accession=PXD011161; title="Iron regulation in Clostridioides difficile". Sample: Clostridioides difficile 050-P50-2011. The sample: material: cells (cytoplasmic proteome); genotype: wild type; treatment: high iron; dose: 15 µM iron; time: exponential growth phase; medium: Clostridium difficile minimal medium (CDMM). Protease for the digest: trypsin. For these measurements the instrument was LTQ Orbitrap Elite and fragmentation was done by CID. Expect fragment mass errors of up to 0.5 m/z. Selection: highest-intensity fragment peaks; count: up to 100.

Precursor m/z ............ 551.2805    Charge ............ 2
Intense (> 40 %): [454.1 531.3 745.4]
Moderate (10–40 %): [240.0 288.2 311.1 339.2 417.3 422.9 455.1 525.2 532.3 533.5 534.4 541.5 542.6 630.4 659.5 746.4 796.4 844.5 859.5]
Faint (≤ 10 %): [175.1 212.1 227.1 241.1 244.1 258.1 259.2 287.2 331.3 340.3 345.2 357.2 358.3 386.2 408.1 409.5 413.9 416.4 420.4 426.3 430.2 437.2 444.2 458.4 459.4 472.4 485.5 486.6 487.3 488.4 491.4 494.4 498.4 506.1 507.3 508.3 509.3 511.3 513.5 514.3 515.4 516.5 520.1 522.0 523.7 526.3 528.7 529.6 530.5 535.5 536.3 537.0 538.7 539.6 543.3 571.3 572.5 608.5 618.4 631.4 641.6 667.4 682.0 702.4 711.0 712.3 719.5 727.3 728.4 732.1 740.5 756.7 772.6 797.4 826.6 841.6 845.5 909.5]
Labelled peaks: 175.1 [y1] | 288.2 [y2] | 417.3 [y3] | 531.3 [y4] | 630.4 [y5] | 745.4 [y6] | 844.5 [y7] | 422.9 [y7^2+] | 258.1 [b2] | 357.2 [b3] | 571.3 [b5] | 514.3 [y4-NH3] | 728.4 [y6-NH3] | 240.0 [b2-H2O] | 339.2 [b3-H2O] | 454.1 [b4-H2O] | 667.4 [b6-H2O] | 796.4 [b7-H2O] | 909.5 [b8-H2O] | 455.1 [b4-H2O isotope] | 532.3 [y4 isotope] | 631.4 [y5 isotope] | 746.4 [y6 isotope] | 845.5 [y7 isotope]
Best hit: EQVDVNELR (prob. 99%)
Formula: C45H76N14O18
Precursor error: +0.2 ppm
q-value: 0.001
Source protein: Phosphomethylpyrimidine synthase (thiC, Q186R0)
Taxon: Clostridioides difficile
Measured neutral mass: 1100.546 Da